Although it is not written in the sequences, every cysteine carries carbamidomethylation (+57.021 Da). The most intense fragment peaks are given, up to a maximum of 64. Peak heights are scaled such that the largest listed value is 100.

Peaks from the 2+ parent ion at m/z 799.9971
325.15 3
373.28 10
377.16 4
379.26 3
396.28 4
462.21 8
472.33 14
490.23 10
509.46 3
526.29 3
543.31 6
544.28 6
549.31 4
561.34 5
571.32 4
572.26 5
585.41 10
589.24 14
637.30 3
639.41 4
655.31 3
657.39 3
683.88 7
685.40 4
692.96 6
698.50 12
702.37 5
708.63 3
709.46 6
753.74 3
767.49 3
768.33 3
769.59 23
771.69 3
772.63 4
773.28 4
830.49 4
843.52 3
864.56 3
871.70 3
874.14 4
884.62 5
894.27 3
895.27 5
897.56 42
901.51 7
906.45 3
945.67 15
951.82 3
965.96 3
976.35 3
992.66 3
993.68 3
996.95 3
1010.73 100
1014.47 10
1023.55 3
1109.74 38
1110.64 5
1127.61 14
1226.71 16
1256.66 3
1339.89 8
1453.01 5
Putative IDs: {"FS(fo)NLVLQALLVLLK": "tentative, 50%", "(fo)-FSNLVLQALLVLLK": "tentative, 40%"}
Too few site-determining ions to place the modification firmly.
Annotation for the first candidate: 373.28 [y3], 472.33 [y4], 585.41 [y5], 698.50 [y6], 769.59 [y7], 897.56 [y8], 1010.73 [y9], 1109.74 [y10], 377.16 [b3], 490.23 [b4], 589.24 [b5], 702.37 [b6], 830.49 [b7], 901.51 [b8], 1014.47 [b9], 1127.61 [b10], 1226.71 [b11], 1339.89 [b12], 1453.01 [b13], 992.66 [y9-H2O], 993.68 [y9-NH3], 571.32 [b5-H2O], 572.26 [b5-NH3], 685.40 [b6-NH3], 462.21 [a4], 561.34 [a5]

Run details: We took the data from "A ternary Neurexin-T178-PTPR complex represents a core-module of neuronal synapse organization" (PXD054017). Species listed for the study: Mus musculus and Rattus norvegicus. The sample: material: brain membrane fraction; genotype: NRX3 knockout; treatment: affinity purification with anti-NRX3; method: Orbitrap Elite, CID top10. Digestion of the proteins employed trypsin. MS2 fragmentation method: CID. Fragment m/z values are accurate only to about 0.5.